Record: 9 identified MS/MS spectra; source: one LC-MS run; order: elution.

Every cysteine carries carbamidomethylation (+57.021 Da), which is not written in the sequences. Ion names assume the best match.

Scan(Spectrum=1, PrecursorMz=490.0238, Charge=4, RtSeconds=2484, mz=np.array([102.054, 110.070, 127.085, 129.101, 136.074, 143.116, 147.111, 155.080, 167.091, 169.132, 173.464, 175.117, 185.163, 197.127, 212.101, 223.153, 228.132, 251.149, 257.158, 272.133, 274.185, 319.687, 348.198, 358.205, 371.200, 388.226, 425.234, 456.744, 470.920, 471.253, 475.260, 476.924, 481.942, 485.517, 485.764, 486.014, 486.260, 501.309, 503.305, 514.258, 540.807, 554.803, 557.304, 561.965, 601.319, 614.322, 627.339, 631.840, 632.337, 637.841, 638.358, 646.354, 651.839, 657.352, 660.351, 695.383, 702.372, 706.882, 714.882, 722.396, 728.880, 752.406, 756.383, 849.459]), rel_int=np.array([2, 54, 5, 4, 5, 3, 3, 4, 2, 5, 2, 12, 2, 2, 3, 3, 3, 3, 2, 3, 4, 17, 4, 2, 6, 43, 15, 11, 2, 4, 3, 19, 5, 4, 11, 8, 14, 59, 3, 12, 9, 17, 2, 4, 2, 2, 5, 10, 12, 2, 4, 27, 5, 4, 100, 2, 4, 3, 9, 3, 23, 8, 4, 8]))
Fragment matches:
175.117 → y1
274.185 → y2
388.226 → y3
501.309 → y4
319.687 → y5++
695.383 → y6
348.198 → y6++
752.406 → y7
849.459 → y8
425.234 → y8++
481.942 → y13+++
272.133 → b2
514.258 → b4
627.339 → b5
756.383 → b6
456.744 → b7++
554.803 → b9++
631.840 → b11++
660.351 → b12++
728.880 → b13++
486.260 → b13+++
561.965 → b15+++
257.158 → y2-NH3
371.200 → y3-NH3
657.352 → y12-NH3++
651.839 → b12-NH3++
485.517 → precursor-H2O++++
485.764 → precursor-NH3++++
127.085 → int(PG-CO)
155.080 → int(PG)
169.132 → int(PV-CO)
197.127 → int(PV)
212.101 → int(PGG)
223.153 → int(HI-CO)
228.132 → int(IN)
251.149 → int(HI)
102.054 → imm(E)
110.070 → imm(H)
486.014 → precursor-NH3++++ iso1
632.337 → b11++ iso1
ID: RDLEIERPVPGGHINVR 99%
Theoretical neutral mass: 1956.0653 Da; Bond coverage: 13 of 16; Neutral mass: 1956.066 Da

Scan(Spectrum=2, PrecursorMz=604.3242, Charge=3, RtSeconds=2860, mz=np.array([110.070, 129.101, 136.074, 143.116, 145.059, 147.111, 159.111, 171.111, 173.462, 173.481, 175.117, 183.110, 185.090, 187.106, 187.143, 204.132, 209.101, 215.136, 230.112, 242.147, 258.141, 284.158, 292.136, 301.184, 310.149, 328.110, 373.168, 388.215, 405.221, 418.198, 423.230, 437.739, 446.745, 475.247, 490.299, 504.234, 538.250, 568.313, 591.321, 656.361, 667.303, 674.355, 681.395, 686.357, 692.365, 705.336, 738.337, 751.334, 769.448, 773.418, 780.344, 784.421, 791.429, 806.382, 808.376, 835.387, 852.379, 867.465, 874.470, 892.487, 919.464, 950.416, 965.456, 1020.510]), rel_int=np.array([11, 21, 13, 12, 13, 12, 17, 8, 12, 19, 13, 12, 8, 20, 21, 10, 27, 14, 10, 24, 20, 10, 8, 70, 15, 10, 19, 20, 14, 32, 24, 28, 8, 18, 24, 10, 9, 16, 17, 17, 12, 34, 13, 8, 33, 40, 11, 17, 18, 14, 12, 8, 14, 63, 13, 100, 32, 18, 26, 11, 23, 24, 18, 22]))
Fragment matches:
147.111 → y1
204.132 → y2
301.184 → y3
388.215 → y4
475.247 → y5
705.336 → y7
806.382 → y8
919.464 → y9
1020.510 → y10
209.101 → b2
310.149 → b3
423.230 → b4
591.321 → b6
692.365 → b7
791.429 → b8
892.487 → b9
446.745 → b9++
129.101 → y1-H2O
187.106 → y2-NH3
284.158 → y3-NH3
292.136 → b3-H2O
405.221 → b4-H2O
674.355 → b7-H2O
773.418 → b8-H2O
874.470 → b9-H2O
437.739 → b9-H2O++
185.090 → int(SP)
187.143 → int(TL-CO)
215.136 → int(TL)
110.070 → imm(H)
ID: AHTLPATVTLTTESSPGK 99%
Theoretical neutral mass: 1809.9472 Da; Bond coverage: 14 of 17; From protein: Spectrin beta chain, non-erythrocytic 1-like (ROHU_035131, A0A498LHV0); Residues: 97-114; Neutral mass: 1809.951 Da

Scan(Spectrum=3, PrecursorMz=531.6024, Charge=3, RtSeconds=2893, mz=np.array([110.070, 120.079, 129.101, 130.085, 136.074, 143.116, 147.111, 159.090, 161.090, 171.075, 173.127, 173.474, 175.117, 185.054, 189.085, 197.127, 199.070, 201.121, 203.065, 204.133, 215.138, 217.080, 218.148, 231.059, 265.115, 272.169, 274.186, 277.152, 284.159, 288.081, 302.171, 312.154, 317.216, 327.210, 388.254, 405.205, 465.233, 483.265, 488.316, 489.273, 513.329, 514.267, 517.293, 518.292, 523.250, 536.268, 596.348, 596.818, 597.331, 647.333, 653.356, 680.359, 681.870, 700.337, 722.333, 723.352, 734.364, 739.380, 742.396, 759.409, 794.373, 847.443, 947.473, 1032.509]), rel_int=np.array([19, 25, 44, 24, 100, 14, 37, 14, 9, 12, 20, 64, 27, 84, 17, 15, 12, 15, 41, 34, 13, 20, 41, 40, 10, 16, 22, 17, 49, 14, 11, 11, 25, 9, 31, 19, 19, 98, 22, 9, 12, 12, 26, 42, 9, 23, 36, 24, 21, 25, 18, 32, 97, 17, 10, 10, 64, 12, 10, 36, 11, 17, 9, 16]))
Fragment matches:
147.111 → y1
218.148 → y2
388.254 → y4
517.293 → y5
680.359 → y6
596.818 → y11++
653.356 → y12++
681.870 → y13++
739.380 → y14++
231.059 → b2
288.081 → b3
129.101 → y1-H2O
130.085 → y1-NH3
201.121 → y2-NH3
794.373 → b8-H2O
203.065 → a2
327.210 → int(GIR)
136.074 → imm(Y)
ID: DDGIRPGTTYEGLAK 99%
Theoretical neutral mass: 1591.7842 Da; Bond coverage: 9 of 14; Neutral mass: 1591.785 Da
Probably mixed in: STLYLPPNR (2+, m/z 530.79): y1 175.117, b2 189.085, b3 302.171, b4 465.233, y4 483.265, y5 596.348, y6 759.409

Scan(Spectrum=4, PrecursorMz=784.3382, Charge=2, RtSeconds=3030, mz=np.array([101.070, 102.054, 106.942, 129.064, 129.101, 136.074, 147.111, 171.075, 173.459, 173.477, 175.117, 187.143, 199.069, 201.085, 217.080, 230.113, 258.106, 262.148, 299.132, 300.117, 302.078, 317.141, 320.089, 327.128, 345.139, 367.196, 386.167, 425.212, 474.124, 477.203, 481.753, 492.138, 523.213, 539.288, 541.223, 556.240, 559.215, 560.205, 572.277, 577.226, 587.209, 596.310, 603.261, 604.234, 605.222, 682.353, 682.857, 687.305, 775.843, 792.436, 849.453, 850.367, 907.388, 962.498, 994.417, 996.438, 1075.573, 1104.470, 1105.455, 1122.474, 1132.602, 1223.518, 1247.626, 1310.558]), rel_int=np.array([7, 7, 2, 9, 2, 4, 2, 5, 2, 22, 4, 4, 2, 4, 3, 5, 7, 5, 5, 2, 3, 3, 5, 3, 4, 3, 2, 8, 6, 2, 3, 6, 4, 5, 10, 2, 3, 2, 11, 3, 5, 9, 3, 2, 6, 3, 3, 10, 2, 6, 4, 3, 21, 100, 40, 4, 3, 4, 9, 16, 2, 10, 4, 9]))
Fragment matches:
175.117 → y1
262.148 → y2
425.212 → y3
572.277 → y4
687.305 → y5
850.367 → y6
907.388 → y7
994.417 → y8
1122.474 → y9
1223.518 → y10
1310.558 → y11
129.064 → b2
258.106 → b3
345.139 → b4
1104.470 → y9-H2O
1105.455 → y9-NH3
603.261 → y10-H2O++
327.128 → b4-H2O
101.070 → a2
230.113 → a3
317.141 → a4
199.069 → int(ES-H2O)
201.085 → int(AE)
217.080 → int(ES)
102.054 → imm(E)
136.074 → imm(Y)
ID: GAESTQSGYDFYSR 99%
Theoretical neutral mass: 1566.6587 Da; Bond coverage: 12 of 13; Neutral mass: 1566.662 Da

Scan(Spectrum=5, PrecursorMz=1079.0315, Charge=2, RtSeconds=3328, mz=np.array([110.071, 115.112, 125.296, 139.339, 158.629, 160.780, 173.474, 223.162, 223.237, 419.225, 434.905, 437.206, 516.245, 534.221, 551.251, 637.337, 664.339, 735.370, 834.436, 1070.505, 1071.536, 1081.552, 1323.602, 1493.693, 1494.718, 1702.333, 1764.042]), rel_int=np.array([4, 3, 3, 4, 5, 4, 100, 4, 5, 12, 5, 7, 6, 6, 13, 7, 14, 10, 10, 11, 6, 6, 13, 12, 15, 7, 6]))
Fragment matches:
419.225 → y4
1323.602 → y12
1493.693 → y14
437.206 → b4
551.251 → b5
664.339 → b6
735.370 → b7
834.436 → b8
534.221 → b5-NH3
1070.505 → precursor-NH3++
110.071 → imm(H)
ID: LGEHNIAVNEGSEQFINSAK 90%
Theoretical neutral mass: 2156.0498 Da; Bond coverage: 6 of 19; From protein: trypsin (ROHU_005031, A0A498LRA4); Residues: 70-89; Neutral mass: 2156.048 Da

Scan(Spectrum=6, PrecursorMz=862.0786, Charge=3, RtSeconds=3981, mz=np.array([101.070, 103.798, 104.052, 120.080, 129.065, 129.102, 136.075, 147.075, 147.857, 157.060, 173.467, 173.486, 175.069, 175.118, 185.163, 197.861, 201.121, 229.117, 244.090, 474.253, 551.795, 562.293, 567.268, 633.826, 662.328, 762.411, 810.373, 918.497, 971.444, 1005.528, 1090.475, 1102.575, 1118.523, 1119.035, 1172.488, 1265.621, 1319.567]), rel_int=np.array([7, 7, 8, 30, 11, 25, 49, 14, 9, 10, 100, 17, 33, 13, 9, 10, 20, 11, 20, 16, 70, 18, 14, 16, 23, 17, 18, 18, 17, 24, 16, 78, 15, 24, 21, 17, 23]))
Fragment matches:
562.293 → y4
762.411 → y6
918.497 → y8
1005.528 → y9
1102.575 → y10
551.795 → y10++
1265.621 → y11
1118.523 → y20++
175.069 → b2
1172.488 → b12
1319.567 → b13
129.102 → y1-H2O
157.060 → b2-H2O
244.090 → b3-H2O
147.075 → a2
201.121 → int(VT)
101.070 → imm(Q)
120.080 → imm(F)
136.075 → imm(Y)
ID: SSSSPVTCHATGFYPSGVTVTWQK 90%
Theoretical neutral mass: 2583.2064 Da; Bond coverage: 9 of 23; From protein: Ig-like domain-containing protein (H4Q32_024027, A0ABQ8L8I3); Residues: 97-120; Neutral mass: 2583.214 Da

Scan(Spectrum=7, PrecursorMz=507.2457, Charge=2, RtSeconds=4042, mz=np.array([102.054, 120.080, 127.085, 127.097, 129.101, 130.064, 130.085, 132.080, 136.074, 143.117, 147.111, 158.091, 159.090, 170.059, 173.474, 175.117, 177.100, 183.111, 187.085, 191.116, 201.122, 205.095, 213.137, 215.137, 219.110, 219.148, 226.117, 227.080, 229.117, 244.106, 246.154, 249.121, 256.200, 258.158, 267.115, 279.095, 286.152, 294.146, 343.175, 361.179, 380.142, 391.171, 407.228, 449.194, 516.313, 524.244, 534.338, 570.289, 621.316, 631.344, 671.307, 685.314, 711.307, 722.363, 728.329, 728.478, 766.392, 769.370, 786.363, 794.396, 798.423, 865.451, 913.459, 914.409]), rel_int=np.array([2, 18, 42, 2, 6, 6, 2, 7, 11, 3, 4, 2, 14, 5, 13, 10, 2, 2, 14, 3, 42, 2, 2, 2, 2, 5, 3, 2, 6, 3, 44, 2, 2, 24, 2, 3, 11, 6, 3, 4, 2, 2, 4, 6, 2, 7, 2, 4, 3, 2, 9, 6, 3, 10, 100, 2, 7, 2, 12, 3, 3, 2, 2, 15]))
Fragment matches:
175.117 → y1
246.154 → y2
361.179 → y3
524.244 → y4
671.307 → y5
728.329 → y6
914.409 → y7
286.152 → b2
343.175 → b3
158.091 → y1-NH3
711.307 → y6-NH3
449.194 → y7-NH3++
258.158 → a2
177.100 → int(GF-CO)
205.095 → int(GF)
244.106 → int(WG)
279.095 → int(YD)
391.171 → int(WGF)
120.080 → imm(F)
136.074 → imm(Y)
159.090 → imm(W)
ID: VWGFYDAR 99%
Theoretical neutral mass: 1012.4767 Da; Bond coverage: 7 of 7; Neutral mass: 1012.477 Da

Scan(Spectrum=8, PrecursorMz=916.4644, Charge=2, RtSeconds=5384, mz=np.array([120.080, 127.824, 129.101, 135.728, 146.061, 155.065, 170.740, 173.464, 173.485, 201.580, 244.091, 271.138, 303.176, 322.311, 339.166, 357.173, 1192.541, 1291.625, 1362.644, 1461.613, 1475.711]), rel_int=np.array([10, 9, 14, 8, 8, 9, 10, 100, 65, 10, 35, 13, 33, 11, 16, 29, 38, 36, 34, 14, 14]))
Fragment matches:
303.176 → y2
1192.541 → y10
1291.625 → y11
1362.644 → y12
1475.711 → y13
244.091 → b2
357.173 → b3
339.166 → b3-H2O
120.080 → imm(F)
ID: ENLLAVEENFAALDQR 90%
Theoretical neutral mass: 1830.9112 Da; Bond coverage: 6 of 15; Neutral mass: 1830.914 Da

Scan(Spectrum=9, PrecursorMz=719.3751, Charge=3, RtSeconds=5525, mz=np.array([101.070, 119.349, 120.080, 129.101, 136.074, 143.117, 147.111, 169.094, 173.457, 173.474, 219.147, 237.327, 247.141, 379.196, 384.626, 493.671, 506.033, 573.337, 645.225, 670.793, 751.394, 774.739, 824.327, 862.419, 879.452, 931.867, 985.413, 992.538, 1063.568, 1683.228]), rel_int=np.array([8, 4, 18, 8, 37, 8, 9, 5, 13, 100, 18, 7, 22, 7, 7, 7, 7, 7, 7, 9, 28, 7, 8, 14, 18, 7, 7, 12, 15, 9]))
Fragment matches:
147.111 → y1
379.196 → y3
751.394 → y7
879.452 → y8
992.538 → y9
1063.568 → y10
247.141 → b2
573.337 → b5
129.101 → y1-H2O
862.419 → y8-NH3
219.147 → a2
101.070 → imm(Q)
120.080 → imm(F)
136.074 → imm(Y)
ID: FVVNIDNYQALQGLTTTMK 90%
Theoretical neutral mass: 2155.0983 Da; Bond coverage: 8 of 18; From protein: Collagen alpha-6(VI) chain (H4Q32_017381, A0ABQ8LZM1); Residues: 135-153; Neutral mass: 2155.103 Da

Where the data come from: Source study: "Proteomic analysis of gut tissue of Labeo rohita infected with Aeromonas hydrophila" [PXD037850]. The sample was sourced from Labeo rohita. Proteomic comparison of intestine tissue of Labeo rohita (rohu) infected with Aeromonas hydrophila versus PBS-injected controls, sampled 48 hours after challenge. Label-free discovery proteomics on four pooled samples per group, with targeted SRM validation. Protein digestion was performed with trypsin. The fragmentation method was HCD, and the measurements were made on Orbitrap Fusion.